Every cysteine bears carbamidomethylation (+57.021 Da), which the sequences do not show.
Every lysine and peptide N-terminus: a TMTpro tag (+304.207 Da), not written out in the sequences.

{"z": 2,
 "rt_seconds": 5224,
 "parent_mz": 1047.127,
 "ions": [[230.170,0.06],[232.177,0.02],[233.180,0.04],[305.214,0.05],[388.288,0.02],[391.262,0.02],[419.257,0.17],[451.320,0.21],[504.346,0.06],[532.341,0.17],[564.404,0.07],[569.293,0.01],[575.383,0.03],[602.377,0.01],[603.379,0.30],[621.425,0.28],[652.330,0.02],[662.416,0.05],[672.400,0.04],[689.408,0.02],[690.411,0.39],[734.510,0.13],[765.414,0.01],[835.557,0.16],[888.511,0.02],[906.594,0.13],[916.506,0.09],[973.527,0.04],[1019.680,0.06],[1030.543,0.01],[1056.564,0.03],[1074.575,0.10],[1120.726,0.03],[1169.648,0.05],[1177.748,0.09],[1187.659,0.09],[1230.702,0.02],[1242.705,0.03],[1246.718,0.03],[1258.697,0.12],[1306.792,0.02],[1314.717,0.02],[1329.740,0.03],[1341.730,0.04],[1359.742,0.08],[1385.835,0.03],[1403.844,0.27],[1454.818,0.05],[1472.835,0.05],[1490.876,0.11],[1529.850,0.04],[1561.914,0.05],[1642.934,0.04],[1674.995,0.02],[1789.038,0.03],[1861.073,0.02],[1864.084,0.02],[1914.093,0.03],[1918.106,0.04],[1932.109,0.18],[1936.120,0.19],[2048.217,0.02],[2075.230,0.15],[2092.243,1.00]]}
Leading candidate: NLASPEGTLATLGLK
Conf.: 99%
Also possible: none in contention
PTMs: only the fixed ones
Monoisotopic mass: 2092.2389 Da
Backbone bonds with an ion: 14 of 14
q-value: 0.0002
Fragment ions: 305.214: intact tag, 391.262: a1, 419.257: b1, 451.320: y1, 504.346: a2, 532.341: b2, 564.404: y2, 569.293: internal PEGTLA, 575.383: a3, 603.379: b3, 621.425: y3, 662.416: a4, 672.400: b4-H2O, 690.411: b4, 734.510: y4, 835.557: y5, 888.511: a6, 906.594: y6, 916.506: b6, 973.527: b7, 1019.680: y7, 1056.564: b8-H2O, 1074.575: b8, 1120.726: y8, 1169.648: b9-H2O, 1177.748: y9, 1187.659: b9, 1230.702: a10, 1258.697: b10, 1306.792: y10, 1341.730: b11-H2O, 1359.742: b11, 1385.835: y11-H2O, 1403.844: y11, 1454.818: b12-H2O, 1472.835: b12, 1490.876: y12, 1529.850: b13, 1561.914: y13, 1642.934: b14, 1674.995: y14

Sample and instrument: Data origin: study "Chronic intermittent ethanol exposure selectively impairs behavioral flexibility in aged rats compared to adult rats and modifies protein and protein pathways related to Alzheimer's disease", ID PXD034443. The sample comes from Rattus norvegicus. The sample: material: hippocampus; time: aged (70 weeks old at start); tmt mix: ethanol gavage and water gavage rats; fraction: 14. The proteins underwent trypsin digestion. Spectra were acquired on Q Exactive HF.